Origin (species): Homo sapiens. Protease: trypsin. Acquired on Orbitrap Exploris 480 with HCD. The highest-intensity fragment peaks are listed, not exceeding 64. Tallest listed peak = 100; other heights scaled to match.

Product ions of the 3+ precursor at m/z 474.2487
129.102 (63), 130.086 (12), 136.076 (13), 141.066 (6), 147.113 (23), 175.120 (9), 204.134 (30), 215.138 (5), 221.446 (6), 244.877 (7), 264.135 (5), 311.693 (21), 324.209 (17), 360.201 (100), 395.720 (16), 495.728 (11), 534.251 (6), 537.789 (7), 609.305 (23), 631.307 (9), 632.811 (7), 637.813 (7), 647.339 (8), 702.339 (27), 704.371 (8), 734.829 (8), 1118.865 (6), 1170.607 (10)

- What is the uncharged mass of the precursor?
  The value is 1419.724 Da, the product of (m/z − 1.00728) and 3.

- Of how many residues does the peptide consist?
  The peptide has 13 residues.

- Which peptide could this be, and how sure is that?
  RPRPPN(deam)APSQDGK
Est. probability: 95%
Close rivals: none in contention

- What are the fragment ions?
  147.113 (y1 +K); 204.134 (y2 +G); 534.251 (y5 +SQD); 631.307 (y6 +P); 702.339 (y7 +A); 632.811 (y12^2); 360.201 (b6^2); 395.720 (b7^2 +A); 609.305 (b11^2); 637.813 (b12^2 +G); 129.102 (y1-H2O); 130.086 (y1-NH3)

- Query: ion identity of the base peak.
  The peak at m/z 360.201 comes from b6^2, that is, the first 6 residues (RPRPPN), charge 2+.

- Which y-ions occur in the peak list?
  y1, y2, y5, y6, y7 and y12.

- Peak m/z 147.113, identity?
  Peak at m/z 147.113, assigned y1: the last residue (K), charge 1+.

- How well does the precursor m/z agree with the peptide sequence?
  m/z (calc) = 474.2479; error = +1.7 ppm.